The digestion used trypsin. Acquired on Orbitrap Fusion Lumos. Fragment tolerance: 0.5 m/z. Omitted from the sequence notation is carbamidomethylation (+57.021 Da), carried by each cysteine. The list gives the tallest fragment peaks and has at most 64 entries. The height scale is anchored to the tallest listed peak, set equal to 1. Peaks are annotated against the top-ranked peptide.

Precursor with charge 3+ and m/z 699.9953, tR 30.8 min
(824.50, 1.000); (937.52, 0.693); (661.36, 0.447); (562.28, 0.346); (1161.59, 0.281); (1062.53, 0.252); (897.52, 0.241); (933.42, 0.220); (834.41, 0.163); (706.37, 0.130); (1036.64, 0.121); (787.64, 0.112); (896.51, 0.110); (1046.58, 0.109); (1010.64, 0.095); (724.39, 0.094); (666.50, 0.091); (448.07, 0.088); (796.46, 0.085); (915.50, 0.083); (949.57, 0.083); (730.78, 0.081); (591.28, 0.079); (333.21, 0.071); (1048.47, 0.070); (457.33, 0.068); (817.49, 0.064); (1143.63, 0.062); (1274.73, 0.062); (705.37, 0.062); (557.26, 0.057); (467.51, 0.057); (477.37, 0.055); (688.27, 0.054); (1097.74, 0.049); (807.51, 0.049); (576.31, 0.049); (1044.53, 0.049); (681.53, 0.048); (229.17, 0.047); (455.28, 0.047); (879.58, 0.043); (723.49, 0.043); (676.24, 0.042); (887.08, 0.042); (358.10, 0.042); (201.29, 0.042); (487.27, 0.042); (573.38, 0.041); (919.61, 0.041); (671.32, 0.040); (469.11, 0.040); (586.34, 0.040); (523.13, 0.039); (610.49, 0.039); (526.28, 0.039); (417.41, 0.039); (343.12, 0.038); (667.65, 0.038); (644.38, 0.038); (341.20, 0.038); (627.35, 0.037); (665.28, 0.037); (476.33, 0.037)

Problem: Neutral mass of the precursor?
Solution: 2096.964 Da = 3 × (m/z − 1.00728).

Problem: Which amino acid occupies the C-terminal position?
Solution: Residue: arginine (R).

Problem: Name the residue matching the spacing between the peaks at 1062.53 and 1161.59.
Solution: Here the gap is 99.06, a match for valine (V) with its residue mass of 99.07.

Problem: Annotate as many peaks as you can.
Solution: 333.21 y3 +ASR, 448.07 y4 +D, 562.28 y5 +N, 661.36 y6 +V, 824.50 y7 +Y, 937.52 y8 +I, 1036.64 y9 +V, 887.08 y15^2, 229.17 b2 +ID, 576.31 b5 +PSY, 705.37 b6 +E, 1062.53 b9 +NDQ, 1161.59 b10 +V, 1274.73 b11 +I, 644.38 y6-17, 834.41 y14-18^2, 1044.53 b9-18, 1143.63 b10-18

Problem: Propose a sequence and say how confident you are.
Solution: IDPSYENDQVIYVNDASR
Match probability: 0.99